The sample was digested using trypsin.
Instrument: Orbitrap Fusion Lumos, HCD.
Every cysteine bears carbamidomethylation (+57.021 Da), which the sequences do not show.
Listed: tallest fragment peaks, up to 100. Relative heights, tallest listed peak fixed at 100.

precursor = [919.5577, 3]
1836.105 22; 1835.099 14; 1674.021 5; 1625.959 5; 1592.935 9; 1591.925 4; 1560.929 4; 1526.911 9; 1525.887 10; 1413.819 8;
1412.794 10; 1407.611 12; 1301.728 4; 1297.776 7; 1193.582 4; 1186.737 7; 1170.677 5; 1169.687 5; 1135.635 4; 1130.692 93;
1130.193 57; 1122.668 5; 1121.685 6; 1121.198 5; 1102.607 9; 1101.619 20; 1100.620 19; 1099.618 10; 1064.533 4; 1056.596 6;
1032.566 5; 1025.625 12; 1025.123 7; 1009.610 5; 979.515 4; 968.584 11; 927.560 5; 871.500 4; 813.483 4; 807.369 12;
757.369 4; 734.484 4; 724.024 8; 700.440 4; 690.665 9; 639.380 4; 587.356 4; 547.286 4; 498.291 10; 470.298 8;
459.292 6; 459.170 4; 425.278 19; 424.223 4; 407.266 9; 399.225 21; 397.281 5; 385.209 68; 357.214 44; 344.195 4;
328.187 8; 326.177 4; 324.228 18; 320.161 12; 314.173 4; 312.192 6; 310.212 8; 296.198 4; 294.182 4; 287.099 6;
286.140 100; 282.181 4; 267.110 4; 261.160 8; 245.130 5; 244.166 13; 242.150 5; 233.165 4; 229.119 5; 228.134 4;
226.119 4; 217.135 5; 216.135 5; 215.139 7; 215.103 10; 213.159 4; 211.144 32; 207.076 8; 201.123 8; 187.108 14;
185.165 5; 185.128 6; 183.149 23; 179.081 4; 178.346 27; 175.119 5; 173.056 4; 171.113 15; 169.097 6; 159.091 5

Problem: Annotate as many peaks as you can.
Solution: 244.166 = y2, 459.292 = y4, 587.356 = y5, 294.182 = y5 2+, 700.440 = y6, 927.560 = y8, 1056.596 = y9, 1169.687 = y10, 1297.776 = y11, 1412.794 = y12, 1525.887 = y13, 1835.099 = y16, 968.584 = y17 2+, 1025.123 = y18 2+, 1130.193 = y20 2+, 1186.737 = y21 2+, 171.113 = b2, 286.140 = b3, 385.209 = b4, 498.291 = b5, 1121.198 = y20-H2O 2+, 1121.685 = y20-NH3 2+, 357.214 = a4, 470.298 = a5, 310.212 = internal VIP, 312.192 = internal LTP, 314.173 = internal VDV, 324.228 = internal IPL, 328.187 = internal DVI, 344.195 = internal QSK, 425.278 = internal PLLT, 1025.625 = y18 2+ iso1, 1130.692 = y20 2+ iso1, 1836.105 = y16 iso1

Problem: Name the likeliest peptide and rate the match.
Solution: AVDVIPLLTPIVLDKIEQVIQSKPK (firm, 99%)

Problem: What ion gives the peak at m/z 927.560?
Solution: m/z 927.560 is due to y8, that is, the last 8 residues (QVIQSKPK), charge 1+.

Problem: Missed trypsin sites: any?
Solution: After K15; 1 in total.

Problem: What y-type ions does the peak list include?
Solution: y2, y4, y5, y6, y8, y9, y10, y11, y12, y13, y16, y17, y18, y20 and y21.